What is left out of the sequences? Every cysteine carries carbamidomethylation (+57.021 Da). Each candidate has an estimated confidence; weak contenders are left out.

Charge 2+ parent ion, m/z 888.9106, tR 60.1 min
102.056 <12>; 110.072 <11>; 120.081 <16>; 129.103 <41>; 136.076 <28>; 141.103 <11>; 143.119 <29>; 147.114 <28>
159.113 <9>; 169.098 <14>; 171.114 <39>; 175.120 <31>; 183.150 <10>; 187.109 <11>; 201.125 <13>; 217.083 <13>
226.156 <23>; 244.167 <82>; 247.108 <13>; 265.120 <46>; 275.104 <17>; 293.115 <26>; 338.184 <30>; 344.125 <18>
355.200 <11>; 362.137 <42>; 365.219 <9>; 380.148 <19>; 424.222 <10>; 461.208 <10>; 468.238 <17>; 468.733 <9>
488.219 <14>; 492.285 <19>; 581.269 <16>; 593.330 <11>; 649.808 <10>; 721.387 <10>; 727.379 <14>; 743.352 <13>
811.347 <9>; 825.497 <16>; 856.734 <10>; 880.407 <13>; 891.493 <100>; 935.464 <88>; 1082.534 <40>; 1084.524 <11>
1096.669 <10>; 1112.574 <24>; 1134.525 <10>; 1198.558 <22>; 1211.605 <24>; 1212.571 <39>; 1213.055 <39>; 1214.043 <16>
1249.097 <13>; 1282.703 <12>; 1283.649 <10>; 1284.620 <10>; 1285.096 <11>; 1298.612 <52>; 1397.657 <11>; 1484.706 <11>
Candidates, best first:
- EYSVSEFPKENEYR	0.99
Molecular formula: C79H113N19O28; Error: +3.6 ppm; Cleavages seen: 8 of 13; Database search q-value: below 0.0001; Source protein: Flavohemoprotein (YHB1, Q59MV9); Location: 213-226; Protein's organism: Candida albicans; Precursor neutral mass: 1775.807 Da; Residues whose order the peaks leave open: E1-Y2, S5-E6, P8-E10, N11-E12
Interpreted peaks:
102.056 <12> [a1]; 110.072 <11> [n/a]; 120.081 <16> [imm. F]; 129.103 <41> [n/a]; 136.076 <28> [imm. Y]; 141.103 <11> [n/a]; 143.119 <29> [n/a]; 147.114 <28> [n/a]
159.113 <9> [n/a]; 169.098 <14> [n/a]; 171.114 <39> [n/a]; 175.120 <31> [y1]; 183.150 <10> [n/a]; 187.109 <11> [n/a]; 201.125 <13> [n/a]; 217.083 <13> [n/a]
226.156 <23> [n/a]; 244.167 <82> [n/a]; 247.108 <13> [n/a]; 265.120 <46> [a2]; 275.104 <17> [b2-H2O]; 293.115 <26> [b2]; 338.184 <30> [y2]; 344.125 <18> [n/a]
355.200 <11> [int. PKE]; 362.137 <42> [b3-H2O]; 365.219 <9> [n/a]; 380.148 <19> [b3]; 424.222 <10> [n/a]; 461.208 <10> [b4-H2O]; 468.238 <17> [y7++]; 468.733 <9> [n/a]
488.219 <14> [n/a]; 492.285 <19> [n/a]; 581.269 <16> [y4]; 593.330 <11> [n/a]; 649.808 <10> [y10++]; 721.387 <10> [n/a]; 727.379 <14> [n/a]; 743.352 <13> [n/a]
811.347 <9> [n/a]; 825.497 <16> [n/a]; 856.734 <10> [n/a]; 880.407 <13> [prec-NH3++]; 891.493 <100> [n/a]; 935.464 <88> [y7]; 1082.534 <40> [y8]; 1084.524 <11> [n/a]
1096.669 <10> [n/a]; 1112.574 <24> [n/a]; 1134.525 <10> [n/a]; 1198.558 <22> [n/a]; 1211.605 <24> [n/a]; 1212.571 <39> [n/a]; 1213.055 <39> [n/a]; 1214.043 <16> [n/a]
1249.097 <13> [n/a]; 1282.703 <12> [n/a]; 1283.649 <10> [n/a]; 1284.620 <10> [n/a]; 1285.096 <11> [n/a]; 1298.612 <52> [y10]; 1397.657 <11> [n/a]; 1484.706 <11> [y12]

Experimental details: Sample from Candida albicans. Digestion: trypsin. Which instrument and fragmentation? LTQ Orbitrap Elite and HCD.